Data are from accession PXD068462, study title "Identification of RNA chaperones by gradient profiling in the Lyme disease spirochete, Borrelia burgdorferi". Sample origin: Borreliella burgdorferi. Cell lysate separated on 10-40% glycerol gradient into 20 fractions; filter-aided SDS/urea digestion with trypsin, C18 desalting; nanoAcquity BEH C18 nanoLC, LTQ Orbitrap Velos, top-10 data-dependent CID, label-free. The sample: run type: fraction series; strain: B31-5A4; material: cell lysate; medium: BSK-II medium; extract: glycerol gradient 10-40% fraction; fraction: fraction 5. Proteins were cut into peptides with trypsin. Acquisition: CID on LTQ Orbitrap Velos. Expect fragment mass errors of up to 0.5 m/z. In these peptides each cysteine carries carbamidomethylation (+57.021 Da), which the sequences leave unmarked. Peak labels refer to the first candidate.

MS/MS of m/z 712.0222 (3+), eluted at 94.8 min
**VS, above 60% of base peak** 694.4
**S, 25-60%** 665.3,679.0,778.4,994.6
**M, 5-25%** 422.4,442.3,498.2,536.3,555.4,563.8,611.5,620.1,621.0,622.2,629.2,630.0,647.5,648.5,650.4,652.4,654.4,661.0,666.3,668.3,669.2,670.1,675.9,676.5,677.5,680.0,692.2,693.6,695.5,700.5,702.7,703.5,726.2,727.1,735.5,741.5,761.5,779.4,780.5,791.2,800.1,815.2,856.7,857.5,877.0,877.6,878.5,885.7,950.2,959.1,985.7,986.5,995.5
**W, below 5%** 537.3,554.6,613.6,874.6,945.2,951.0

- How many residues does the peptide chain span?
  The peptide is 20 residues long.

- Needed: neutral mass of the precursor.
  Multiplying (m/z − 1.00728) by 3 gives a neutral mass of 2133.045 Da.

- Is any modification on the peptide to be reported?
  No modification to report.

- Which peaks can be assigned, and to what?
  536.3 (y5+), 665.3 (y6+), 778.4 (y7+), 877.6 (y8+), 620.1 (y11++), 676.5 (y12++), 563.8 (b11++), 629.2 (b12++), 679.0 (b13++), 735.5 (b14++), 800.1 (b15++), 885.7 (b17++), 959.1 (b18++), 994.6 (b19++), 670.1 (b13-H2O++), 950.2 (b18-H2O++), 537.3 (y5+ 13C), 666.3 (y6+ 13C), 779.4 (y7+ 13C)

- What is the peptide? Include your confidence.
  SHSSIVDGLETMVLENGFAK
Chance of being right: 0.99

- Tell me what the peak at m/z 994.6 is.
  m/z: 994.6 | Ion: b19++ | Description: the first 19 residues (SHSSIVDGLETMVLENGFA), charge 2+

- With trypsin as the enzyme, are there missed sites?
  There are none.

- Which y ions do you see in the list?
  y5, y6, y7, y8, y11 and y12.

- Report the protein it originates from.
  Glyceraldehyde-3-phosphate dehydrogenase (gap, P46795), residues 292 to 311.